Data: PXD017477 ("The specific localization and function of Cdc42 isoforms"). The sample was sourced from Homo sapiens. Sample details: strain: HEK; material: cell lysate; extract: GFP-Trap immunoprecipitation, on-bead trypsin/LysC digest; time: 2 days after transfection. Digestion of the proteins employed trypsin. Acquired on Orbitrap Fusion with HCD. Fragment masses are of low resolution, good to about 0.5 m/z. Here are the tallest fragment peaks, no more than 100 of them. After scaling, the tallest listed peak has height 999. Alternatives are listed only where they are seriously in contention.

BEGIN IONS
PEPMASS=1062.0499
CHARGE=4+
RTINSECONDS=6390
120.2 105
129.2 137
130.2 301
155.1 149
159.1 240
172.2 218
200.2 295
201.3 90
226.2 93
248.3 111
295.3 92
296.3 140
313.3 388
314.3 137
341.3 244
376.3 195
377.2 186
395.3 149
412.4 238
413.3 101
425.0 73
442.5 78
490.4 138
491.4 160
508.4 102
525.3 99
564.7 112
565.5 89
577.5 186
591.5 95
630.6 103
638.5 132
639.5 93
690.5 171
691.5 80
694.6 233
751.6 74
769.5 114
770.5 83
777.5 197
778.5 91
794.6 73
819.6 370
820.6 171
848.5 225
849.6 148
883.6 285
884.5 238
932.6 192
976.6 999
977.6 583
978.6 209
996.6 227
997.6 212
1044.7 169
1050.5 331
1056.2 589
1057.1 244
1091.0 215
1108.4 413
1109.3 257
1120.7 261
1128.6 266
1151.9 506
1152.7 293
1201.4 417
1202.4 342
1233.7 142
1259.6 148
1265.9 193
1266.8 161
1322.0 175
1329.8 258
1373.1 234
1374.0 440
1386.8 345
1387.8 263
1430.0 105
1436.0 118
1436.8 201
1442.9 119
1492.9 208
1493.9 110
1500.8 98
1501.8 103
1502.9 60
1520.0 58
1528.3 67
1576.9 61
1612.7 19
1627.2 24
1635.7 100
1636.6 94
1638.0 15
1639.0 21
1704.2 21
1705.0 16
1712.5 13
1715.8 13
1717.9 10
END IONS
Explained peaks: y3+ 377.2, y4+ 490.4, y5+ 577.5, y6+ 690.5, y7+ 819.6, y8+ 932.6, y10+ 1120.7, y11+ 1233.7, y15+ 1704.2, y19++ 1108.4, y20++ 1151.9, y21++ 1201.4, y22++ 1265.9, y23++ 1329.8, y25++ 1430.0, y29++ 1635.7, b3+ 341.3, b5+ 591.5, b5++ 296.3, b6+ 777.5, b7+ 848.5, b7++ 425.0, b8+ 976.6, b12++ 694.6, b13+ 1500.8, b14++ 794.6, a1+ 129.2, a3+ 313.3, b25++ or y13-H2O+ 1442.9, immonium W 159.1, y6+ 13C 691.5, b6+ 13C 778.5, y7+ 13C 820.6, b7+ 13C 849.6, b8+ 13C 977.6, b13+ 13C 1501.8
Putative IDs:
  RLASYWAQPQDALSQEVSPEVWKDVQLSTIELSITTR, 0.99
Modified residues: none
Molecular formula: C189H298N50O61
Monoisotopic mass: 4244.1754 Da
Intensity explained: 44%
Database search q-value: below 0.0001
Protein: Acylglycerol kinase, mitochondrial (AGK, Q53H12)
Residues: 282-318
Species: Homo sapiens
Precursor neutral mass: 4244.170 Da